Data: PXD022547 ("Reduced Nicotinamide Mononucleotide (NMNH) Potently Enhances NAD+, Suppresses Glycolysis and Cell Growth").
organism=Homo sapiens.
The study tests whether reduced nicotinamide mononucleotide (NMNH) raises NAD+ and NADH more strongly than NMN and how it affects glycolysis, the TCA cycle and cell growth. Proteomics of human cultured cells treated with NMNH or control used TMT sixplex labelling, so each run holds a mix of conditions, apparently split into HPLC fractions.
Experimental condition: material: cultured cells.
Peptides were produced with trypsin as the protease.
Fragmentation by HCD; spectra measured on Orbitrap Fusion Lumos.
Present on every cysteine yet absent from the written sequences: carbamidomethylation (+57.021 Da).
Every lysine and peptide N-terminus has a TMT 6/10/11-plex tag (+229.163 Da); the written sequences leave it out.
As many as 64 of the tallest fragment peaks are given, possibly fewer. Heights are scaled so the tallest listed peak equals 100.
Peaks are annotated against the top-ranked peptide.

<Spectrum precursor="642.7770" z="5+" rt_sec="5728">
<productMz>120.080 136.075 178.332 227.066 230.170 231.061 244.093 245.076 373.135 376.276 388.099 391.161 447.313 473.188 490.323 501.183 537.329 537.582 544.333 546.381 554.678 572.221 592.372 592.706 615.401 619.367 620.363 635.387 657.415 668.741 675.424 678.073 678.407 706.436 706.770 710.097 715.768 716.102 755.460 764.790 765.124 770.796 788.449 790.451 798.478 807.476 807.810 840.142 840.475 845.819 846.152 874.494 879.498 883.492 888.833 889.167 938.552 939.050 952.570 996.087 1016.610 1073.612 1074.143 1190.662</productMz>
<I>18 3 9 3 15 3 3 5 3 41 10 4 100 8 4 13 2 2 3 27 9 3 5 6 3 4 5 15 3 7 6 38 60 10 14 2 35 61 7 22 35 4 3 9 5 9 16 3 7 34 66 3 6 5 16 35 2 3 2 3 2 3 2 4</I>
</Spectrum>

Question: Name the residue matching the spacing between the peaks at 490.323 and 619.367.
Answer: The gap comes to 129.044. The residue that fits is glutamate (E), residue mass 129.043.

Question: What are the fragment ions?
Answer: 376.276 [y1]; 447.313 [y2]; 546.381 [y3]; 675.424 [y4]; 790.451 [y5]; 490.323 [b2]; 619.367 [b3]; 554.678 [b8+++]; 592.372 [b9+++]; 952.570 [b10++]; 635.387 [b10+++]; 1016.610 [b11++]; 678.073 [b11+++]; 715.768 [b12+++]; 764.790 [b13+++]; 807.476 [b14+++]; 845.819 [b15+++]; 888.833 [b16+++]; 657.415 [y4-H2O]; 227.066 [internal DE-H2O]; 244.093 [internal QD]; 245.076 [internal DE]; 373.135 [internal QDE]; 391.161 [internal FQD]; 120.080 [imm(F)]; 230.170 [intact tag]; 592.706 [b9+++ M+1]; 678.407 [b11+++ M+1]; 716.102 [b12+++ M+1]; 765.124 [b13+++ M+1]; 807.810 [b14+++ M+1]; 846.152 [b15+++ M+1]; 889.167 [b16+++ M+1]

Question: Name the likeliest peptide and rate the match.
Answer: FIEQEKAKLEQLFQDEVAK (firm, 99%)